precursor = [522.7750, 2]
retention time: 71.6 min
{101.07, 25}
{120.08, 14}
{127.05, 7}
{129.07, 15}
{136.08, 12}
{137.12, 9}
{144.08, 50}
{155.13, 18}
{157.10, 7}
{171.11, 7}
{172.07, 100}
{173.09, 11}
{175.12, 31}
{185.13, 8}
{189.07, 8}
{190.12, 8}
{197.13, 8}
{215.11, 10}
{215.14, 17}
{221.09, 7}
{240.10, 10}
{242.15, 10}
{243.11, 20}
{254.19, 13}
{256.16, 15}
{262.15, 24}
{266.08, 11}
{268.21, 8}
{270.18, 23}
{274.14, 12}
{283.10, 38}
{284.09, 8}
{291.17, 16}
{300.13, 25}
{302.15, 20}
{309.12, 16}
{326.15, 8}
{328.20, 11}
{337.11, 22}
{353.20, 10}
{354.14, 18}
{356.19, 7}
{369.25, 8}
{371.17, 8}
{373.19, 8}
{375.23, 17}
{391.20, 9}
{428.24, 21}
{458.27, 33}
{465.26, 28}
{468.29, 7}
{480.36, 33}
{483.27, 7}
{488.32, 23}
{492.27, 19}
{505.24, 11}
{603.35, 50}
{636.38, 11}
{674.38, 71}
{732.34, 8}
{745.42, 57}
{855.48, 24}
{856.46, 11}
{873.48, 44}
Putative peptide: [Carbamyl]-QQAADLISR
Assignment confidence: very high, 99%
Modifications: carbamylation on the N-terminus
Monoisotopic mass: 1043.5360 Da
Error: -0.5 ppm
Matched intensity: 49%
Bonds covered: 8 of 8
Measured neutral mass: 1043.535 Da
Order not shown by the fragments: none
Peak labels: 175.12 (y1), 262.15 (y2), 375.23 (y3), 488.32 (y4), 603.35 (y5), 674.38 (y6), 745.42 (y7), 873.48 (y8), 172.07 (b1), 300.13 (b2), 371.17 (b3), 428.24 (y8-H2O²⁺), 283.10 (b2-NH3), 354.14 (b3-NH3), 144.08 (a1), 101.07 (Q immonium)

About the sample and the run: The sample comes from Homo sapiens. The sample: material: cells; strain: 143B.TK- and its rho0 derivative (mixed); method: SILAC labelling, Q Exactive; silac mix: rho0 cells versus parental 143B.TK- cells. The digesting enzyme was trypsin. Which fragmentation method? HCD.